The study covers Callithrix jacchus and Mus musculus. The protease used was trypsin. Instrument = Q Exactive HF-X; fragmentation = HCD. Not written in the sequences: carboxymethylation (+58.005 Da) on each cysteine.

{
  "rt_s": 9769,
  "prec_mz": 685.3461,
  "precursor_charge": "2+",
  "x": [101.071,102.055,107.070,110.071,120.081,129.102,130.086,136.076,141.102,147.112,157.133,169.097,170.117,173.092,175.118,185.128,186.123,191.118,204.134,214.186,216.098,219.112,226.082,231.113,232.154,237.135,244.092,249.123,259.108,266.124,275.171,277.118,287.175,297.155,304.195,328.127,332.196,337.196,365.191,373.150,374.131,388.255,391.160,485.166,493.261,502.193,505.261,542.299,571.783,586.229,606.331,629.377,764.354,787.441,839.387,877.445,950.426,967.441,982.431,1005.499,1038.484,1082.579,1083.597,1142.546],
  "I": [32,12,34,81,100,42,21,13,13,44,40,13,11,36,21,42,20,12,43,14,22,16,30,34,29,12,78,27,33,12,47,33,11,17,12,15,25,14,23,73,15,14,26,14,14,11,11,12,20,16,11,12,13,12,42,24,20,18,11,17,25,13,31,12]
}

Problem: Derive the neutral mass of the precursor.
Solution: The neutral mass is 1368.678 Da, from (m/z − 1.00728) × 2.

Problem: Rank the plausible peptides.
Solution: GAVHQLCQSLAGK
Assignment confidence: firm

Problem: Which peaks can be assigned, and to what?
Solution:
a2: 101.071
immonium H: 110.071
y1-H2O: 129.102
y1-NH3: 130.086
y1: 147.112
y2-H2O: 186.123
y2: 204.134
y3: 275.171
a4: 337.196
b4: 365.191
y4: 388.255
y10++: 571.783
b6: 606.331
y7: 764.354
y8: 877.445
b9: 982.431
y9: 1005.499
y10: 1142.546

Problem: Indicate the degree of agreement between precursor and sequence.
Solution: The m/z calculates to 685.3483, so the error is -3.2 ppm.

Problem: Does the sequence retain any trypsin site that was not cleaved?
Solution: No, none.

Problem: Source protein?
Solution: Dihydropteridine reductase (Qdpr, Q8BVI4, Mus musculus), residues 152 to 164 (other genes whose proteins hold it: 1).